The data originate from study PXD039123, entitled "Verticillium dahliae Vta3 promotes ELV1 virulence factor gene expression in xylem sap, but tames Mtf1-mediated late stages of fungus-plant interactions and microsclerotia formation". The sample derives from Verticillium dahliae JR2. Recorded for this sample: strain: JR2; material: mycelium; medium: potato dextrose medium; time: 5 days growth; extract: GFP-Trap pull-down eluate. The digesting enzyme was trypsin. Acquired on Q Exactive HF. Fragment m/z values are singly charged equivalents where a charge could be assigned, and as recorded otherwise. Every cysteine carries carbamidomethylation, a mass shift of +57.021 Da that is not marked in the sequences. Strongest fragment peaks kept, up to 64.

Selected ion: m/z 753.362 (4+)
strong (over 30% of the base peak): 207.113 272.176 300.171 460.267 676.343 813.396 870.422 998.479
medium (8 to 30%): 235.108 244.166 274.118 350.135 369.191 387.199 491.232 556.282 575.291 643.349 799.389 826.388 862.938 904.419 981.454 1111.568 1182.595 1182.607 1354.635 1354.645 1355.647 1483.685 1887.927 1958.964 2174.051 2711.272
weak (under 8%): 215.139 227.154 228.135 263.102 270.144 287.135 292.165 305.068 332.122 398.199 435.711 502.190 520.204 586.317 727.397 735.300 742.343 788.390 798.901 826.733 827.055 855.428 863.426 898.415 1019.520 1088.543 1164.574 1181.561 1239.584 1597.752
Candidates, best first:
#1 IWSFDSTSQAYKLEGDALQGHTDWVR 99%
Explained intensity: 85%; Taxon: Verticillium dahliae; Precursor neutral mass: 3009.419 Da
Matched peaks: [(460.267, "y3"), (575.291, "y4"), (676.343, "y5"), (813.396, "y6"), (870.422, "y7"), (435.711, "y7²⁺"), (998.479, "y8"), (1111.568, "y9"), (556.282, "y9²⁺"), (1182.607, "y10"), (1354.645, "y12"), (1483.685, "y13"), (742.343, "y13²⁺"), (798.901, "y14²⁺"), (862.938, "y15²⁺"), (1887.927, "y16"), (1958.964, "y17"), (2174.051, "y19"), (1181.561, "y21²⁺"), (826.388, "y22³⁺"), (2711.272, "y24"), (904.419, "y24³⁺"), (300.171, "b2"), (387.199, "b3"), (398.199, "y6-H2O²⁺"), (981.454, "y8-NH3"), (491.232, "y8-NH3²⁺"), (1164.574, "y10-H2O"), (369.191, "b3-H2O"), (272.176, "a2"), (207.113, "internal-SF-CO"), (235.108, "internal-SF"), (263.102, "internal-FD"), (274.118, "internal-WS"), (287.135, "internal-SQA"), (292.165, "internal-YK"), (332.122, "internal-SFD-H2O"), (350.135, "internal-SFD"), (1355.647, "y12 13C")]